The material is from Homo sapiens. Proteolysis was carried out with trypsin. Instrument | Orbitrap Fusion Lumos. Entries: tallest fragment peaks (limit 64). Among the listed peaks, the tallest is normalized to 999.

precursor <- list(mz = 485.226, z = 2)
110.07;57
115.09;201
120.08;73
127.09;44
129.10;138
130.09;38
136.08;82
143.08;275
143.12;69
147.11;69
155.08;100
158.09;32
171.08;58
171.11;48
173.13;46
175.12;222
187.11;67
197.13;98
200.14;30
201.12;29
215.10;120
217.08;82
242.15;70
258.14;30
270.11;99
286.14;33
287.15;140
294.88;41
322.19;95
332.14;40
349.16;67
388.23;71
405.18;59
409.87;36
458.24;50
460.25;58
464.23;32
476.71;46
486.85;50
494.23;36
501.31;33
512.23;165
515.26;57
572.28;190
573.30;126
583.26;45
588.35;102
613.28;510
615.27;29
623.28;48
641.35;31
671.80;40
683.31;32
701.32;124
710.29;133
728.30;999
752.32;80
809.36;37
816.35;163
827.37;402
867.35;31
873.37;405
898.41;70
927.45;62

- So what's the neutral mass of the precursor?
  The calculation (m/z − 1.00728) × 2 returns 968.437 Da.

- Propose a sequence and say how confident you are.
  1. AAVDTYC[Propionamide]R (confidence 0.90)

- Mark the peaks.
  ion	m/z
a2	115.09
Imm-Y	136.08
b2	143.08
internal AV-CO	143.12
y1-NH3	158.09
internal AV	171.11
y1	175.12
internal VD-CO	187.11
internal VD	215.10
internal DT	217.08
b3	242.15
internal AVD	286.14
y2-NH3	332.14
y2	349.16
y6-H2O(2+)	405.18
precursor-NH3(2+)	476.71
y3	512.23
y4	613.28
y5-H2O	710.29
y5	728.30
y6-H2O	809.36
y6	827.37
y7	898.41

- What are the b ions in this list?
  b2 and b3.

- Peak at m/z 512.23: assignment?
  The identity of the m/z 512.23 peak is y3: the last 3 residues (YCR), charge 1+.